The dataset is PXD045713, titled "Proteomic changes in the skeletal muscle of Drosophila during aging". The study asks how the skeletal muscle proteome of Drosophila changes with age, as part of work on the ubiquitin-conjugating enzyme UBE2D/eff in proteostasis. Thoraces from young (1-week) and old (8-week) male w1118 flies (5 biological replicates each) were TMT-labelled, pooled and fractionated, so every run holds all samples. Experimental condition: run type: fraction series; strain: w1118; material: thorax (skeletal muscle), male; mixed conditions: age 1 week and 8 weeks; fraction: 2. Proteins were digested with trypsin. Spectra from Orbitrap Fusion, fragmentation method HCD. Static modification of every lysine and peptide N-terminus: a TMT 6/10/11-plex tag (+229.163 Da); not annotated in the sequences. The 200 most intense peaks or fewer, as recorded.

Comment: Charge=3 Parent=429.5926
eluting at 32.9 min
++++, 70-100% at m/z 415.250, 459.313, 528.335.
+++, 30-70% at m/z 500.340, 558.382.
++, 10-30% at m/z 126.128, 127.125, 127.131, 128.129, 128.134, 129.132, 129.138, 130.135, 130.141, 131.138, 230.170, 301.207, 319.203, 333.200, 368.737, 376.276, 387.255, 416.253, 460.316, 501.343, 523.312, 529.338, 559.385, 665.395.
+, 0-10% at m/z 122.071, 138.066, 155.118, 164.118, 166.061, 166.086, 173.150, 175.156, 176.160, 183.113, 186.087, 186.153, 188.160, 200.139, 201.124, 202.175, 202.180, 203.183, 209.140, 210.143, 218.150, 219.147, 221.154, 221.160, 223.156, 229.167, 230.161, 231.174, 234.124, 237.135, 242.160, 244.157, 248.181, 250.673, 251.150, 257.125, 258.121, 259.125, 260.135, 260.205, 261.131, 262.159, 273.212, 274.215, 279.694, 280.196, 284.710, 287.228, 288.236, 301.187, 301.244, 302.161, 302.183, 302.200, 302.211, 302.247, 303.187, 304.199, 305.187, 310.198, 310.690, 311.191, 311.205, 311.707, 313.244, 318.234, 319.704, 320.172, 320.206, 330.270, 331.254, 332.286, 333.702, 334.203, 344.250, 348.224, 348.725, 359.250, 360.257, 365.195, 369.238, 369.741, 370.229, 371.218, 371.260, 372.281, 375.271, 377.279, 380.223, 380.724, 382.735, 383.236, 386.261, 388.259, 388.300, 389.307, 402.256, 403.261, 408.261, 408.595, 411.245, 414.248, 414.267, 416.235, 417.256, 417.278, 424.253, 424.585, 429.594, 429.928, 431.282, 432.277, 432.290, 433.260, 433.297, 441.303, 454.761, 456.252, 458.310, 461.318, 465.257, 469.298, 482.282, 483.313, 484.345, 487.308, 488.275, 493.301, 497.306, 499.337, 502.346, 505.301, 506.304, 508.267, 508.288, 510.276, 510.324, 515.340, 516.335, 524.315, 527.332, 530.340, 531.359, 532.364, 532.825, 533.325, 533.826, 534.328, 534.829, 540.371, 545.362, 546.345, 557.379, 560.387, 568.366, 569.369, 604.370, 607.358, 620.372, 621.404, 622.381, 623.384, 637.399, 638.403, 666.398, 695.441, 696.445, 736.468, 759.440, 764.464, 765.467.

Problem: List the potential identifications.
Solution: ANIHVM[+15.9949]K
Estimated confidence: confident, 99%

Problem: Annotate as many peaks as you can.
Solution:
b3: 528.335
b2: 415.250
y2-64: 459.313
a3: 500.340
y3-64: 558.382
tag ion: 230.170
y1: 376.276
b3+i: 529.338
b4^2: 333.200
b2+i: 416.253
y2-64+i: 460.316
b1: 301.207
a3+i: 501.343
reporter ion: 128.134
reporter ion: 127.131
reporter ion: 128.129
reporter ion: 129.138
reporter ion: 126.128
b4: 665.395
reporter ion: 127.125
reporter ion: 130.141
a2: 387.255
reporter ion: 130.135
reporter ion: 129.132
reporter ion: 131.138
y3-64+i: 559.385
y2: 523.312
int HV-28: 209.140
a1: 273.212
b4^2+i: 333.702
a4: 637.399
y4-64: 695.441
y3: 622.381
int HV: 237.135
b4+i: 666.398
y1+i: 377.279
y4-64^2: 348.224
y2-18: 505.301
y2+i: 524.315
b5^2: 382.735
b3+2i: 530.340
p-64^3: 408.261
y4^2: 380.223
y2-64^2: 230.161
a4+i: 638.403
tag ion+i: 231.174
y4-64+i: 696.445
a2+i: 388.259
b5: 764.464
p-64^3+i: 408.595
p^3: 429.594
y3+i: 623.384
a3+2i: 502.346
y4-64^2+i: 348.725
y2-64+2i: 461.318
int IH: 251.150
b2+2i: 417.256
y3-64+2i: 560.387
int HV-28+i: 210.143
int IH-28: 223.156
a5: 736.468
y4^2+i: 380.724
y4: 759.440
b4^2+2i: 334.203
b5^2+i: 383.236
y1-17: 359.250
y3-18: 604.370
a1+i: 274.215
int NIH: 365.195
p^3+i: 429.928
y2-18+i: 506.304
y2^2: 262.159
b5+i: 765.467
b3-18: 510.324
b6^2: 456.252